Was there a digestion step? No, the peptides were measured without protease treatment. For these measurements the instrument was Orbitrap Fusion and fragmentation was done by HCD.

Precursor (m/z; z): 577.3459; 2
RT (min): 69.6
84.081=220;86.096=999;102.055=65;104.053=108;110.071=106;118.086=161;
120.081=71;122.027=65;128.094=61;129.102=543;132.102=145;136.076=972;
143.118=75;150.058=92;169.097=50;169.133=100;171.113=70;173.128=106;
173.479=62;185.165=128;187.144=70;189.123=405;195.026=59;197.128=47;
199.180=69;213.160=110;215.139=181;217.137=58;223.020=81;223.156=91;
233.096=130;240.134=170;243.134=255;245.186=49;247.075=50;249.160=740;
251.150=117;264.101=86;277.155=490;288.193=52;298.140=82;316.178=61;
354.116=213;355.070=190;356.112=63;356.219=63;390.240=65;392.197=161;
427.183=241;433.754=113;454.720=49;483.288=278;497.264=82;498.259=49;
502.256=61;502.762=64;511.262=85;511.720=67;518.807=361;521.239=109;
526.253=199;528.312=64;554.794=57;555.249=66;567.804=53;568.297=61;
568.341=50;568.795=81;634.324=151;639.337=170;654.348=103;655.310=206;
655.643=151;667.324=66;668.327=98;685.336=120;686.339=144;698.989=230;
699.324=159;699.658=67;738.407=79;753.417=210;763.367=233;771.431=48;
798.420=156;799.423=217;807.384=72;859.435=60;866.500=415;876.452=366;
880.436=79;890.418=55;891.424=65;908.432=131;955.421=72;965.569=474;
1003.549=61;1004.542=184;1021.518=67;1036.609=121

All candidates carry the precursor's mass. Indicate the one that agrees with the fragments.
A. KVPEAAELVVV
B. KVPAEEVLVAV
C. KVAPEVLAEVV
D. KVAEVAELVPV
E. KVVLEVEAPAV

B fits best. Matched ions (b and y): 3 for A, 11 for B, 3 for C, 4 for D and 6 for E.

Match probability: 0.99
Interpreted peaks:
- 118.086: y1
- 189.123: y2
- 288.193: y3
- 654.348: b6
- 753.417: b7
- 866.500: b8
- 433.754: b8^2+
- 965.569: b9
- 483.288: b9^2+
- 1036.609: b10
- 518.807: b10^2+
- 171.113: y2-H2O
- 568.341: p-H2O^2+
- 298.140: PAE internal
- 427.183: PAEE internal
- 526.253: PAEEV internal
- 639.337: PAEEVL internal
- 84.081: imm K-NH3
- 86.096: imm L/I
- 102.055: imm E
Probable second peptide in the scan: YLIELEKNM, charge 2, m/z 576.80; its peaks: y1 150.058, y2 264.101, b2 277.155, b3 390.240, y3 392.197, y4 521.239, y5 634.324, y6 763.367, y7 876.452, b8 1003.549